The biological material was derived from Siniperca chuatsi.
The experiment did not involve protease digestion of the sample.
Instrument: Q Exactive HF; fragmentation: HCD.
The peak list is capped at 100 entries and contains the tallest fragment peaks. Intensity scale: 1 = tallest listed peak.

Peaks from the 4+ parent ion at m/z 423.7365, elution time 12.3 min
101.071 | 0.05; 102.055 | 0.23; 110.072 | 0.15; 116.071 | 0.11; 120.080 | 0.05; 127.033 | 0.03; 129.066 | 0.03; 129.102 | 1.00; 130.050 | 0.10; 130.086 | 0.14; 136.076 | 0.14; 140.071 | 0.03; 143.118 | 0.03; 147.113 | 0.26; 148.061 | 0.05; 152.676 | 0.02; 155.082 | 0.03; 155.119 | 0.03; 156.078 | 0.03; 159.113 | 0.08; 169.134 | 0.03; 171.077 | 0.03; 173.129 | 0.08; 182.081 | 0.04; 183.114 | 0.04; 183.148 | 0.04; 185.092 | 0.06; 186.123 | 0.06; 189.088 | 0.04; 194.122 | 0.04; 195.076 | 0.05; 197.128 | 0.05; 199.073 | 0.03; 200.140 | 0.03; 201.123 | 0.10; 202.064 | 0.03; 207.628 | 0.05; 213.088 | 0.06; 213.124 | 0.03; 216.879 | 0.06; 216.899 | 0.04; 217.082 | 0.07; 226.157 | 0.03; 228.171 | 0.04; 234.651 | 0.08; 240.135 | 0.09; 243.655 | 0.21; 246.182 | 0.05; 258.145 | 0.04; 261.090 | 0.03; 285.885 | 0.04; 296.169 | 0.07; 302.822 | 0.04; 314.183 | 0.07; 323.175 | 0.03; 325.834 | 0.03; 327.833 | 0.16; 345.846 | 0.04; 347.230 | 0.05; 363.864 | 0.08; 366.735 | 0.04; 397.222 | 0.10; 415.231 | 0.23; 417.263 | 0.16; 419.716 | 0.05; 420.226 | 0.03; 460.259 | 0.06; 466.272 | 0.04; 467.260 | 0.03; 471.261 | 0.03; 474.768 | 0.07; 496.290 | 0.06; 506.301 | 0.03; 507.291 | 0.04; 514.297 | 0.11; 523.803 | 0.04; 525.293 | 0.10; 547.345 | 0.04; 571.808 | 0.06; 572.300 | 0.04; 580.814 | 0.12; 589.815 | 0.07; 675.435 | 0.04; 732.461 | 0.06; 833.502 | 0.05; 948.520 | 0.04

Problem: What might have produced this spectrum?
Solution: GGKATVETDTGKTVTVK, secure

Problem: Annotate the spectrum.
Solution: y1 +K at 147.113 | y2 +V at 246.182 | y3 +T at 347.230 | y5 +TV at 547.345 | y6 +K at 675.435 | y7 +G at 732.461 | y7++ at 366.735 | y8 +T at 833.502 | y8++ at 417.263 | y9 +D at 948.520 | y9++ at 474.768 | y10++ +T at 525.293 | y11++ +E at 589.815 | y13+++ +TV at 460.259 | b4 at 314.183 | b5 +T at 415.231 | b6 +V at 514.297 | y1-H2O at 129.102 | y1-NH3 at 130.086 | y2-H2O at 228.171 | y11-H2O++ at 580.814 | b4-H2O at 296.169 | b5-H2O at 397.222 | b6-H2O at 496.290 | imm(E) at 102.055

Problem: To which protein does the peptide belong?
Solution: Fast skeletal muscle myosin heavy chain isoform 2 (G0YU49), residues 57 to 73 (shared; other genes: 4).

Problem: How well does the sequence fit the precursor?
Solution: The error is +4.0 ppm, given a calculated m/z of 423.7348.